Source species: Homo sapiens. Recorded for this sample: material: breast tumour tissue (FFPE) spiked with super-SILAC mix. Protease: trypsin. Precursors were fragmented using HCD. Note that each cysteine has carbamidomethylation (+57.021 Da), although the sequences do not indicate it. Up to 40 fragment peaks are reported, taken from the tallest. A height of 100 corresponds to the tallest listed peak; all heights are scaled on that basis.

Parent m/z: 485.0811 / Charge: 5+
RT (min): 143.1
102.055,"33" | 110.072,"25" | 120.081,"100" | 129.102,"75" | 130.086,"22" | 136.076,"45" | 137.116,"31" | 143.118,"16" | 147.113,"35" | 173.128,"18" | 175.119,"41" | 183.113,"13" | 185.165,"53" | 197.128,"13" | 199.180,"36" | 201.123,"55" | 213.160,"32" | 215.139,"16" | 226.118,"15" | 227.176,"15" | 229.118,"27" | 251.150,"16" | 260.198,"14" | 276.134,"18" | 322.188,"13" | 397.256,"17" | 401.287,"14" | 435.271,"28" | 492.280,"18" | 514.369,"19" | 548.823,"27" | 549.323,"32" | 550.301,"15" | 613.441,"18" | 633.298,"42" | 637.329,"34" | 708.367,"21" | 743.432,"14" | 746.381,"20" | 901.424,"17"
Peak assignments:
* 129.102 = y1-18
* 185.165 = a2
* 147.113 = y1
* 102.055 = imm(E)
* 549.323 = y9(2+)+i
* 213.160 = b2
* 548.823 = y9(2+)
* 110.072 = imm(H)
* 130.086 = y1-17
* 492.280 = y8(2+)
* 397.256 = y3
* 743.432 = b7
* 260.198 = y2
Proposed peptide: VLLKSDSPTGDVLLDETLKHIK
Estimated probability: 90%
Could also be: none found
Modified residues: none
Formula: C108H185N27O35
Intensity explained: 36%
Bond coverage: 7 of 21
From protein: Golgi phosphoprotein 3-like (GOLPH3L, Q9H4A5)
Location: 106-127
Species: Homo sapiens
Precursor neutral mass: 2420.369 Da